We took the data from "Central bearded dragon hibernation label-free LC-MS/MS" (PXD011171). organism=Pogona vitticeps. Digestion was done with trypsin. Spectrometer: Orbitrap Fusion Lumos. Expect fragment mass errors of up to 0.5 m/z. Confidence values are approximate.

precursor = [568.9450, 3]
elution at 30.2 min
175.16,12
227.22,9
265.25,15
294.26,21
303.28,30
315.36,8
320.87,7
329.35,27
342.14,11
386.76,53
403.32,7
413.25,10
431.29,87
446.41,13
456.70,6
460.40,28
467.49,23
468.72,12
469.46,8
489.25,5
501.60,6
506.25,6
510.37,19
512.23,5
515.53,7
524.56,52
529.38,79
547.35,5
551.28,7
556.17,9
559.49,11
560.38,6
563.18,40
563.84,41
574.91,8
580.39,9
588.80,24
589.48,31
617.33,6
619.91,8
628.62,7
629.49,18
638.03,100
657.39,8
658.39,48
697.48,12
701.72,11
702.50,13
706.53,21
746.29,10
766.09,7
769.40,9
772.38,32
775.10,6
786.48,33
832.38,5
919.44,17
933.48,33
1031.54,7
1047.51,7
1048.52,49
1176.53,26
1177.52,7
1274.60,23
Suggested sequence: RHHPEDFQEPEKR
Est. probability: 99%
Alternatives: none
Elemental formula: C73H109N25O23
Precursor mass error: +0.2 ppm
Protein match: NADH dehydrogenase [ubiquinone] 1 subunit C2 (NDUFC2, A0A6J0V4Y8)
Protein positions: 88-100
Order taken from the database: P10-E11
Peak assignments: y(1) = 175.16 | b(2) = 294.26 | y(2) = 303.28 | b(5)++ = 329.35 | b(6)++ = 386.76 | a(3) = 403.32 | b(3)-H2O = 413.25 | b(3) = 431.29 | b(7)++ = 460.40 | y(7)++ = 467.49 | b(4)-H2O = 510.37 | y(4)-NH3 = 512.23 | b(8)++ or y(8)++ = 524.56 | y(4) = 529.38 | parent-H2O+++ = 563.18 | b(9)++ = 588.80 | y(9)++ = 589.48 | y(10)++ = 638.03 | b(5) = 657.39 | y(5) = 658.39 | y(11)-H2O++ = 697.48 | b(11)++ = 701.72 | y(11)++ = 706.53 | y(6)-NH3 = 769.40 | b(6) = 772.38 | y(12)++ = 775.10 | y(6) = 786.48 | b(7) = 919.44 | y(7) = 933.48 | y(8)-NH3 = 1031.54 | b(8) = 1047.51 | y(8) = 1048.52 | b(9) = 1176.53 | y(10) = 1274.60